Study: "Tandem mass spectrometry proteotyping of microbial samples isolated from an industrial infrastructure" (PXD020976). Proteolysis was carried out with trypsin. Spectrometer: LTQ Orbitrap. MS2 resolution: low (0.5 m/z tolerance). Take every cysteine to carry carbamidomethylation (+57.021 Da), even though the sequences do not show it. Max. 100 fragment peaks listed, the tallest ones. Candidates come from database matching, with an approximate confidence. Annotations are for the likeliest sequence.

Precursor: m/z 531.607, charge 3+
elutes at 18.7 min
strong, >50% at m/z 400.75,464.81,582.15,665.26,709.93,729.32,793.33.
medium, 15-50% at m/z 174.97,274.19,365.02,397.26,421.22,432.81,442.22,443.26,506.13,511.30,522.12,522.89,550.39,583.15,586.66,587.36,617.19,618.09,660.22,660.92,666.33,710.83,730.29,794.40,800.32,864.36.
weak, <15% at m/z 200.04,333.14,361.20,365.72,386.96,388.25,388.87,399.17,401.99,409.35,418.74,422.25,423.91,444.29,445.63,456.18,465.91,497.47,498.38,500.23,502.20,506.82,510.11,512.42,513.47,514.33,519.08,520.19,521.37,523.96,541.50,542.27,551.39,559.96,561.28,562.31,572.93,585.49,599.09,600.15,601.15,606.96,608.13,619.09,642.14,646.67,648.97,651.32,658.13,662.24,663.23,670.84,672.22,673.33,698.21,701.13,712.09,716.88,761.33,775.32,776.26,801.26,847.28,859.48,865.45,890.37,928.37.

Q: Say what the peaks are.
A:
* 174.97 = y1 +R
* 274.19 = y2 +V
* 421.22 = y3 +F
* 550.39 = y4 +E
* 665.26 = y5 +D
* 333.14 = y5++
* 793.33 = y6 +Q
* 397.26 = y6++
* 864.36 = y7 +A
* 432.81 = y7++
* 506.13 = y8++ +F
* 511.30 = b5
* 582.15 = b6 +A
* 729.32 = b7 +F
* 800.32 = b8 +A
* 400.75 = b8++
* 928.37 = b9 +Q
* 464.81 = b9++
* 522.12 = b10++ +D
* 586.66 = b11++ +E
* 660.22 = b12++ +F
* 709.93 = b13++ +V
* 775.32 = y6-H2O
* 776.26 = y6-NH3
* 422.25 = y3 13C
* 551.39 = y4 13C
* 583.15 = b6 13C
* 666.33 = y5 13C
* 730.29 = b7 13C
* 794.40 = y6 13C
* 801.26 = b8 13C
* 865.45 = y7 13C

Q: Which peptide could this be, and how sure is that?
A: KGDPIAFAQDEFVR
Probability correct: 99%